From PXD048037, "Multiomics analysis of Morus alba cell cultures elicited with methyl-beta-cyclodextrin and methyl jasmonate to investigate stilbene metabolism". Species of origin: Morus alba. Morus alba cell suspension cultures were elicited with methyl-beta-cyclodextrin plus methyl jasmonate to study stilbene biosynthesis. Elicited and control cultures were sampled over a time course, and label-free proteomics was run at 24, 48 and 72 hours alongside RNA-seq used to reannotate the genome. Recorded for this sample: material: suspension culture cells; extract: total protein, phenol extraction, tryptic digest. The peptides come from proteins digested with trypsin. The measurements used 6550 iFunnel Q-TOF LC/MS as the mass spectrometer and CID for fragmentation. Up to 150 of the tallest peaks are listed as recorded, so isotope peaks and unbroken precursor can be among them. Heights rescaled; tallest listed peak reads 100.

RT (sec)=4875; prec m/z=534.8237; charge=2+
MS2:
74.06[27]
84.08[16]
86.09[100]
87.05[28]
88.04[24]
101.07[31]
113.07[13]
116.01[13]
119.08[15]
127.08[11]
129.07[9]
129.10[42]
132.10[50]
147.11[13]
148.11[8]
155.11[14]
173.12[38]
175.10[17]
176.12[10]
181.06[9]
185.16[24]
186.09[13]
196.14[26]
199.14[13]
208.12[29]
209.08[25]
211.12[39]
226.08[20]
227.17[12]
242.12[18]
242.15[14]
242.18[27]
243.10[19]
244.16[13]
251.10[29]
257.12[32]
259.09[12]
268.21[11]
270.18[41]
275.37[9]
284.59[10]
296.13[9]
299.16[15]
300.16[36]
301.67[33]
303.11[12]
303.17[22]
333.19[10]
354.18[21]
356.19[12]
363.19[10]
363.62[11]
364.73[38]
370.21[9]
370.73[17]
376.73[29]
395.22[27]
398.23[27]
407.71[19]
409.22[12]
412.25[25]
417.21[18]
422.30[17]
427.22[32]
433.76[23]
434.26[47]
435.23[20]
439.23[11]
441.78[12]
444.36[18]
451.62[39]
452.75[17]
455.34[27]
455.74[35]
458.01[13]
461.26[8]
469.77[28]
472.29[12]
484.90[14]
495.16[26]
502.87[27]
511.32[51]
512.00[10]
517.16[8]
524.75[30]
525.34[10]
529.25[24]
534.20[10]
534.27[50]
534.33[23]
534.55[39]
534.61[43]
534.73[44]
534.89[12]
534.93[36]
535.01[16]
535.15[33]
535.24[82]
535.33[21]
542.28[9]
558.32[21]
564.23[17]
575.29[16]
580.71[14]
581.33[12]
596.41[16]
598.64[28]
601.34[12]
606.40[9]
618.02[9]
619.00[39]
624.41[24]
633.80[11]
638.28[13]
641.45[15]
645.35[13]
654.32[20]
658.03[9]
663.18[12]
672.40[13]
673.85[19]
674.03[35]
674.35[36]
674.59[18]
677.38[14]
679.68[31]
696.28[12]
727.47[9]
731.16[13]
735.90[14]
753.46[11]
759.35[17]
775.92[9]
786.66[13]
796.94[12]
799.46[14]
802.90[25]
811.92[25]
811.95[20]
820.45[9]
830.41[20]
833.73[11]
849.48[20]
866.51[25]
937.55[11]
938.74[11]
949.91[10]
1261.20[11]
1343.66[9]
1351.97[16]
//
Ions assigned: y1 +L 132.10, y5 558.32, y7 +QI 799.46, b3 +IGV 270.18, b4 +Q 398.23, b5 +I 511.32, b6 +I 624.41, b8 +QN 866.51, b9 +A 937.55, y4-H2O 427.22, b6-H2O 606.40, b8-NH3 849.48, a3 242.18, a6 596.41, immonium L/I 86.09, immonium N 87.05, immonium Q 101.07
Leading candidate: IGVQIIQNAL
Confidence in the match: 50%
Competing matches: IGVQIIQNAI - 15%
Leucine and isoleucine cannot be told apart here.